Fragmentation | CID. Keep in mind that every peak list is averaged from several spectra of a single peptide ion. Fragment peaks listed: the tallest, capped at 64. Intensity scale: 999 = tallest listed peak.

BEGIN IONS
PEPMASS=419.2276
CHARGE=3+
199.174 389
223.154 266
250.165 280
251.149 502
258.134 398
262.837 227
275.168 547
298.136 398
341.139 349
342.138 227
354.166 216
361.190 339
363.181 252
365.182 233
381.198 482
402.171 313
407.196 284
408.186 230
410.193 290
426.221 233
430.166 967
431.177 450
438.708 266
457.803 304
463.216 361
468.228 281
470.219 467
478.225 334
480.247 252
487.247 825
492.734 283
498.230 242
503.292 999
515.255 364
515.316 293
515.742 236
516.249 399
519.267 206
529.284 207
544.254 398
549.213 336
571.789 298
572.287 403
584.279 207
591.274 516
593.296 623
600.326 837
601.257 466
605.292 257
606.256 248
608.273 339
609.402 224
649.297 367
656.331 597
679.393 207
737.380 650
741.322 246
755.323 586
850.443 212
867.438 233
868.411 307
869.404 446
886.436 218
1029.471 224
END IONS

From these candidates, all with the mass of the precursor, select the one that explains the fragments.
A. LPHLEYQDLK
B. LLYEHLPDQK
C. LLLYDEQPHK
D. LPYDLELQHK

B = LLYEHLPDQK.

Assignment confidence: very high, 99%
Ions assigned: a_2 (199.17), y_2-NH3 (258.13), y_2 (275.17), internal PDQ (341.14), internal YEH (430.17), internal HLPD (463.22), y_4-NH3 (470.22), y_4 (487.25), y_8 2+ (515.26), b_4 (519.27), y_9 2+ (571.79), y_9 2+ 13C (572.29), y_5 (600.33), b_5 (656.33), y_6 (737.38), y_8 (1029.47)